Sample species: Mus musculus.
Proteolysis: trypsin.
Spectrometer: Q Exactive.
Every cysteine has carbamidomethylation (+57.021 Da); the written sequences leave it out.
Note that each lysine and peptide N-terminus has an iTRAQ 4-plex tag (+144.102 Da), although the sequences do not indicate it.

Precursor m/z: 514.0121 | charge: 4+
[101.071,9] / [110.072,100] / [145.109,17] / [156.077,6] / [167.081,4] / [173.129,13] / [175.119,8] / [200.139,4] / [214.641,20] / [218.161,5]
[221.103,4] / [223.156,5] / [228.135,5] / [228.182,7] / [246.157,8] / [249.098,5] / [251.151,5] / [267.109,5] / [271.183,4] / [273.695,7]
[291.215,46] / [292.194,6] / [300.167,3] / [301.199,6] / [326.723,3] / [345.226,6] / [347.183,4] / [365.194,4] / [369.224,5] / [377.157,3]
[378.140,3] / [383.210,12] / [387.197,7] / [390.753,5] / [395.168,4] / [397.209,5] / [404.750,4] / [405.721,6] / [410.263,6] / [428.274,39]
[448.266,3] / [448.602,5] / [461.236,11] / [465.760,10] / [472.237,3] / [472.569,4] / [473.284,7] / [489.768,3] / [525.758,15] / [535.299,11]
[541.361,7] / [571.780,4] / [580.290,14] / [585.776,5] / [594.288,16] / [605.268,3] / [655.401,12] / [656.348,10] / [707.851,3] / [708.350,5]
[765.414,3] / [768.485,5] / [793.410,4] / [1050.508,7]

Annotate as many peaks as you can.
291.22 = y1; 428.27 = y2; 214.64 = y2^2; 541.36 = y3; 271.18 = y3^2; 655.40 = y4; 768.49 = y5; 246.16 = b1; 345.23 = b2; 473.28 = b3; 410.26 = y2-H2O; 656.35 = b6-H3PO4; 793.41 = b7-H3PO4; 397.21 = b7-H3PO4^2; 461.24 = b8-H3PO4^2; 1050.51 = b9-H3PO4; 525.76 = b9-H3PO4^2; 594.29 = b10-H3PO4^2; 707.85 = b12-H3PO4^2; 218.16 = a1; 200.14 = internal VQ-CO; 223.16 = internal HI-CO; 228.14 = internal VQ; 249.10 = internal EH-H2O; 251.15 = internal HI; 267.11 = internal EH; 365.19 = internal HIN; 377.16 = internal HQE-H2O; 395.17 = internal HQE; 101.07 = Q immonium; 110.07 = H immonium; 145.11 = intact tag; 708.35 = b12-H3PO4^2 13C

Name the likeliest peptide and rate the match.
TVQGS[Phospho]GHQEHINIHK [almost certain]

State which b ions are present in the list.
b1, b2 and b3.